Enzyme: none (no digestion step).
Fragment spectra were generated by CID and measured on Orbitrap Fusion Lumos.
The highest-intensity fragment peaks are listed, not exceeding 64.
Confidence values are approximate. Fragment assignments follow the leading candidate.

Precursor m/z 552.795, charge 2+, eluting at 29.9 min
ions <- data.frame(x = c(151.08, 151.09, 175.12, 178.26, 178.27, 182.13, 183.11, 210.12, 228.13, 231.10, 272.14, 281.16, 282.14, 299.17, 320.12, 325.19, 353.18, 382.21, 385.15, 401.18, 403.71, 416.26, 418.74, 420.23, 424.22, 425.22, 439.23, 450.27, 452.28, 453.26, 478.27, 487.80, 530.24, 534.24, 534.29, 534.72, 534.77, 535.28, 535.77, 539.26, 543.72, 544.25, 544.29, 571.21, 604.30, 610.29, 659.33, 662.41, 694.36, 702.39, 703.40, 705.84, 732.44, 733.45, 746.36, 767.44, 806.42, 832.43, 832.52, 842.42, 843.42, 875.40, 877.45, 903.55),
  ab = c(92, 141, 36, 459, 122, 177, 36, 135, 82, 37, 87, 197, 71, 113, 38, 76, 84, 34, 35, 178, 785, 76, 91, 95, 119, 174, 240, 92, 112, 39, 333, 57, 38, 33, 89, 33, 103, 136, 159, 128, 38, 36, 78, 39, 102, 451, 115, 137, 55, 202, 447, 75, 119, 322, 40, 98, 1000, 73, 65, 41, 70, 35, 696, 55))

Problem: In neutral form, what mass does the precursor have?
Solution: 1103.575 Da, where the mass equals 2 times (m/z − 1.00728).

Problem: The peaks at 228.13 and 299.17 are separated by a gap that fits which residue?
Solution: The difference is 71.04, which corresponds to alanine (A), residue mass 71.04.

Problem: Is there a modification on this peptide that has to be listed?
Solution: Modifications to report: none.

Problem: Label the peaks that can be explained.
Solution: 175.12 y1; 425.22 y3; 539.26 y4; 610.29 y5; 806.42 y7; 403.71 y7^2; 877.45 y8; 439.23 y8^2; 228.13 b2; 299.17 b3; 210.12 b2-18; 281.16 b3-18; 282.14 b3-17; 478.27 b5-17; 382.21 int(PVAN)

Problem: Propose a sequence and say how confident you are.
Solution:
1. QVAPVANSYR	99%

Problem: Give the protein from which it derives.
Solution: Protein C-ets-2 (ETS2, P15036), residues 11 to 20.